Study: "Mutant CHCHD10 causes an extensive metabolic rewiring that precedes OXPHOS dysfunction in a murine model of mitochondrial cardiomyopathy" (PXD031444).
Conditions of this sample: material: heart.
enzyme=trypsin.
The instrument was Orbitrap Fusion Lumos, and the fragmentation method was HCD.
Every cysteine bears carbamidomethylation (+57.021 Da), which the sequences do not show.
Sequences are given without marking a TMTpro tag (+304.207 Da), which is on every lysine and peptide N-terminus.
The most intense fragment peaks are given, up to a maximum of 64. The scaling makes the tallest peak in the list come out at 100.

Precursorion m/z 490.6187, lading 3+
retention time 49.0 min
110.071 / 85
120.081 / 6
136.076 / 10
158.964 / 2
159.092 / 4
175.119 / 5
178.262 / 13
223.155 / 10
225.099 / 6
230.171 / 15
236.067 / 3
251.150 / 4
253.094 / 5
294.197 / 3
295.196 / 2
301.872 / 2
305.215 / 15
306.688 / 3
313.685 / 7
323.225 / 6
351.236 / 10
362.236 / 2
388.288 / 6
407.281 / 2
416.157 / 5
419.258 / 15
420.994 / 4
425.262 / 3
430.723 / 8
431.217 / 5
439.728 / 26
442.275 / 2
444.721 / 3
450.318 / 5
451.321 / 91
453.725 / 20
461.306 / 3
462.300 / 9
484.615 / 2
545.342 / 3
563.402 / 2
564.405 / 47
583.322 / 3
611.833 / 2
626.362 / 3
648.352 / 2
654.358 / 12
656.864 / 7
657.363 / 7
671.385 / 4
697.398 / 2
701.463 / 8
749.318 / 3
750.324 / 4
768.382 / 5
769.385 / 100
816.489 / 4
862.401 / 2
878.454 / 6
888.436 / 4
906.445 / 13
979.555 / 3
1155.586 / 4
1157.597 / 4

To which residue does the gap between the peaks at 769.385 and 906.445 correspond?
Observed 137.060, residue mass 137.059, matched to histidine (H).

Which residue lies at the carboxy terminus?
Lysine, symbol K.

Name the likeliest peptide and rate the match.
- AFMDHLK (90%)

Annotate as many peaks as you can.
451.321: y(1)
564.405: y(2)
701.463: y(3)
351.236: y(3)++
816.489: y(4)
654.358: b(3)
769.385: b(4)
906.445: b(5)
453.725: b(5)++
888.436: b(5)-H2O
444.721: b(5)-H2O++
626.362: a(3)
878.454: a(5)
484.615: precursor-H2O+++
223.155: int. HL-CO
225.099: int. DH-CO
251.150: int. HL
253.094: int. DH
110.071: imm(H)
120.081: imm(F)
305.215: cleaved tag

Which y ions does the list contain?
y1, y2, y3 and y4.